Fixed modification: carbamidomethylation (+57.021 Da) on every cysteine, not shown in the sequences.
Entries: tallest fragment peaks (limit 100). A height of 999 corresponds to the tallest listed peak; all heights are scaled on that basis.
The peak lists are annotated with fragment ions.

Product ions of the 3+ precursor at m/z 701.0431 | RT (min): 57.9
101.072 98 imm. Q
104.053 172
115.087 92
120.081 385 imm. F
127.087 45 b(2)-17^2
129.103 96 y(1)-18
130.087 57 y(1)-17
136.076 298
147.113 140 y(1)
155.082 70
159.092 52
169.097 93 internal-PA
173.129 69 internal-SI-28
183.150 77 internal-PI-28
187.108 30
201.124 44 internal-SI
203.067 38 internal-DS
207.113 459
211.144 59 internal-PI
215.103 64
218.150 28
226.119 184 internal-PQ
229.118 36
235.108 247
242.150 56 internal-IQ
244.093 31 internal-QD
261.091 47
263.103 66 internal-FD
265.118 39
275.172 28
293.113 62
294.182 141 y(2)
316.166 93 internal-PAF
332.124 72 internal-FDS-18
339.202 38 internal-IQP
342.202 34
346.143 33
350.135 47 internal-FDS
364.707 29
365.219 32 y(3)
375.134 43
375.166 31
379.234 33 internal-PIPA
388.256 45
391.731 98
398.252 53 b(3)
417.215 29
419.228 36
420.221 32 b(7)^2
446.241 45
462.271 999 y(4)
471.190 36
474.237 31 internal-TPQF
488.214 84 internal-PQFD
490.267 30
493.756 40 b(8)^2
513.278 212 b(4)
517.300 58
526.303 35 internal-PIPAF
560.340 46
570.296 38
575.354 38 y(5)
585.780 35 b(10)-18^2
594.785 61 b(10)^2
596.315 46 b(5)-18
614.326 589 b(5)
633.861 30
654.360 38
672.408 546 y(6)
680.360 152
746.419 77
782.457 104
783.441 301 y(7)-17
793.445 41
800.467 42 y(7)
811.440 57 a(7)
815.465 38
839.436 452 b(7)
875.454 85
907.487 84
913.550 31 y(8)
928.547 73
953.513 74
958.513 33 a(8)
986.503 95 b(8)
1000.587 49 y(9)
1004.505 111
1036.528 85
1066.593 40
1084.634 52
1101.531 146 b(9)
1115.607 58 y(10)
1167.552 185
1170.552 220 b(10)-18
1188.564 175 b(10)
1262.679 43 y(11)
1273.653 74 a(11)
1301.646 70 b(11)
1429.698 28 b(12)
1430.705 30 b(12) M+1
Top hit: RIQDTPQFDSIQPIPAFK
Confidence: very high, 99%
Lower-ranked matches: -
Modifications: none; From protein: Amine oxidase (LOC116296883, A0A6P8HWT9); Order not shown by the fragments: R1-Q3, P6-Q7
Probably co-isolated: SFMENIYELQK [z=2] - b(2) at 235.108; y(2) at 275.172; y(3) at 388.256; y(4) at 517.300; y(5) at 680.360; y(6) at 793.445; y(7) at 907.487; y(8) at 1036.528

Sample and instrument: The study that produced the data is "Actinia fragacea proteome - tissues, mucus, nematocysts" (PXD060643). The sample originates from Actinia fragacea. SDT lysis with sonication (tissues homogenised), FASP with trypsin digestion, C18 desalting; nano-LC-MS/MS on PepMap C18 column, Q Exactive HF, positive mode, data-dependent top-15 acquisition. Conditions of this sample: extract: SDT buffer protein extract, trypsin digest. Cleavage enzyme: trypsin. Acquisition details: instrument Q Exactive HF, fragmentation HCD.